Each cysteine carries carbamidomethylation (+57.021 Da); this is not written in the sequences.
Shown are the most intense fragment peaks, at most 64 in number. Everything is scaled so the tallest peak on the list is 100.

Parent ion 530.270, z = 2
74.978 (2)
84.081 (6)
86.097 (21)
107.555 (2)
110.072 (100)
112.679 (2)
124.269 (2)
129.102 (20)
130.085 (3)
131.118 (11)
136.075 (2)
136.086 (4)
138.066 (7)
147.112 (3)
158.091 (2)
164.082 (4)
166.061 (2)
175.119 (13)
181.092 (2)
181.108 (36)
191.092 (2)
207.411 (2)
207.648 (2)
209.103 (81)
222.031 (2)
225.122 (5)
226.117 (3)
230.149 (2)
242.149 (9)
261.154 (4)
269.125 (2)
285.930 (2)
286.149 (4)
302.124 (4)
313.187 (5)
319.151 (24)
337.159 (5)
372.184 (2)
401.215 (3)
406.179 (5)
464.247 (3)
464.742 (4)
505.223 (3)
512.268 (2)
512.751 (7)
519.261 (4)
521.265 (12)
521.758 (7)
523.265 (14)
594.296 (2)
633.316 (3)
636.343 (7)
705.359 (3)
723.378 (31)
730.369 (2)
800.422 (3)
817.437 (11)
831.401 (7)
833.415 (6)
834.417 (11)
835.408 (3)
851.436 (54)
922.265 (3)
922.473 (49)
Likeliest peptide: HAQSIGYQR, confident, 99%
Modifications: none; Elemental formula: C45H70N16O14; Calculated monoisotopic mass: 1058.5257 Da; Backbone bonds with an ion: 7 of 8; Protein: Thiol oxidation management factor putative acetyltransferase (BATR1942_03385, A0ABN3Z6Q2); Location: 111-119
Fragment assignments: 175.119 is y1 | 523.265 is y4 | 636.343 is y5 | 723.378 is y6 | 851.436 is y7 | 922.473 is y8 | 209.103 is b2 | 337.159 is b3 | 594.296 is b6 | 158.091 is y1-NH3 | 286.149 is y2-NH3 | 834.417 is y7-NH3 | 191.092 is b2-H2O | 319.151 is b3-H2O | 406.179 is b4-H2O | 181.108 is a2 | 521.265 is precursor-H2O++ | 521.758 is precursor-NH3++ | 86.097 is imm(L/I) | 110.072 is imm(H) | 136.075 is imm(Y)

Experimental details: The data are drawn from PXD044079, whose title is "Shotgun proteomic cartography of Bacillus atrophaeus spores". The sample was taken from Bacillus atrophaeus ATCC 9372. Recorded for this sample: strain: ATCC 9372; material: spores; extract: SDS-PAGE single band, trypsin digest. The peptides come from proteins digested with trypsin. Spectrometer: Q Exactive HF.